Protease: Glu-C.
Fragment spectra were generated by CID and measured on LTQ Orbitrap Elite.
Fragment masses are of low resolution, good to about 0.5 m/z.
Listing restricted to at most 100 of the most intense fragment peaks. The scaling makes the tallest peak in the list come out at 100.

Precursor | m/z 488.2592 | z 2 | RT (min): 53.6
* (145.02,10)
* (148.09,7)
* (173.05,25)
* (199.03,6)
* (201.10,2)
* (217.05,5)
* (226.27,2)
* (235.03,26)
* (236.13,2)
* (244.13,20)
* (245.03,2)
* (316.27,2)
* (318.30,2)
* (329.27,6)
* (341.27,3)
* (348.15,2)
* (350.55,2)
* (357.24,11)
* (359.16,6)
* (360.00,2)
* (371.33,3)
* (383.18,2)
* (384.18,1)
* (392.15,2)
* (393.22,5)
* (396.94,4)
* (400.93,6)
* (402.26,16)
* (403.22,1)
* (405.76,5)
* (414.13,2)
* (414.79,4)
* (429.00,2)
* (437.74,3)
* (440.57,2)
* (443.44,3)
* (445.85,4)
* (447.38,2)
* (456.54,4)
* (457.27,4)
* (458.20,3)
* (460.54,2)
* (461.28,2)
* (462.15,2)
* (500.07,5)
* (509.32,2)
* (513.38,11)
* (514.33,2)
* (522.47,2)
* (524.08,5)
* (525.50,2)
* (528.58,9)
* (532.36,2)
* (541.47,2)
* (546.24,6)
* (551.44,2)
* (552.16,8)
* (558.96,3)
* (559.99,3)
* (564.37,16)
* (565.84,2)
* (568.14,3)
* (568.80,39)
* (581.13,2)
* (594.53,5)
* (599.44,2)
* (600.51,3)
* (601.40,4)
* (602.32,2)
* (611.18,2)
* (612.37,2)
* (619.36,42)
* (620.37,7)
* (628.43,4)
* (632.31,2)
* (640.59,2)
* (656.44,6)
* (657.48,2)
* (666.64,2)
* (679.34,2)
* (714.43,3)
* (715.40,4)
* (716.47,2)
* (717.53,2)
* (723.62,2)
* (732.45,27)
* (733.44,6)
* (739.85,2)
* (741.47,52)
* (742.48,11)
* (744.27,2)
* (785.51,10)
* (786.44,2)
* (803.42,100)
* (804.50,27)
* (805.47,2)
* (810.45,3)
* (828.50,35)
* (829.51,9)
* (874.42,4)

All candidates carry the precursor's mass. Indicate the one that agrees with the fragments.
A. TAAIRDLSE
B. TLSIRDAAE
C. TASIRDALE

Candidate A.

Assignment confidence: 99%
Fragment ions:
a2	145.02
y1	148.09
b2	173.05
y2	235.03
b3	244.13
a4	329.27
b4	357.24
y7++	402.26
b5	513.38
b5 iso1	514.33
y5-H2O	601.40
y5	619.36
y5 iso1	620.37
b6	628.43
y6-H2O	714.43
y6-NH3	715.40
y6-NH3 iso1	716.47
y6	732.45
y6 iso1	733.44
b7	741.47
b7 iso1	742.48
y7-H2O	785.51
y7	803.42
y7 iso1	804.50
b8-H2O	810.45
b8	828.50
b8 iso1	829.51
y8	874.42